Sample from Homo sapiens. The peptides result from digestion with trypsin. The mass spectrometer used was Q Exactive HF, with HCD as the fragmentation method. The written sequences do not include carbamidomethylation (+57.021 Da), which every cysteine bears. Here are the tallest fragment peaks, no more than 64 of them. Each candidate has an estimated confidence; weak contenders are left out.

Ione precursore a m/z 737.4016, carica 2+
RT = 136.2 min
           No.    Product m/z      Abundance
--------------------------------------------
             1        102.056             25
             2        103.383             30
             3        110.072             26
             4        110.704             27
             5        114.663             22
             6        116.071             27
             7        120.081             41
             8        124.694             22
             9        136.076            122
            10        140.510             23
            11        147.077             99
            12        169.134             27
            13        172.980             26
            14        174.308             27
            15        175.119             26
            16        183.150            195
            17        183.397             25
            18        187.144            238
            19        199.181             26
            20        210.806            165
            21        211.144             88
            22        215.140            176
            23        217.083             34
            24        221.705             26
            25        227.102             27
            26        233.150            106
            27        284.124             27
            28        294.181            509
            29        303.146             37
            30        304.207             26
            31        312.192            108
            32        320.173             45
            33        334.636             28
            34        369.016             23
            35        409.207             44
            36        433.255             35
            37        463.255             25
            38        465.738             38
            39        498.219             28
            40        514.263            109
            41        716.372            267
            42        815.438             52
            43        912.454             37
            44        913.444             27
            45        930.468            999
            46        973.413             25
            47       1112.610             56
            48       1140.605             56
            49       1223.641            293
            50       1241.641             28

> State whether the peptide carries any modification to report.
No, nothing to report.

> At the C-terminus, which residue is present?
Threonine, i.e. T.

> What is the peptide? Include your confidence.
YRIPADVDPLTIT
Match confidence: 99%
Next best: none close

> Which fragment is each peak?
y(1)-H2O (102.056), Y immonium (136.076), int(IP-CO) (183.150), int(IP) (211.144), y(2)-H2O (215.140), y(2) (233.150), int(PAD) (284.124), int(PLT-H2O) (294.181), b(2)-NH3 (303.146), int(PLT) (312.192), b(2) (320.173), b(3) (433.255), b(8)^2 (465.738), int(PADVD) (498.219), b(9)^2 (514.263), b(6) (716.372), b(7) (815.438), b(8)-H2O (912.454), b(8)-NH3 (913.444), b(8) (930.468), a(10) (1112.610), b(10) (1140.605), b(11)-H2O (1223.641), b(11) (1241.641)

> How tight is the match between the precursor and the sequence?
That is an error of +0.8 ppm, since the calculated m/z is 737.4010.

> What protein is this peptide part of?
Alpha-crystallin B chain (CRYAB, P02511), residues 122 to 134.

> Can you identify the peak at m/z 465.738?
m/z 465.738 is labelled b(8)^2, which refers to the first 8 residues (YRIPADVD), charge 2+.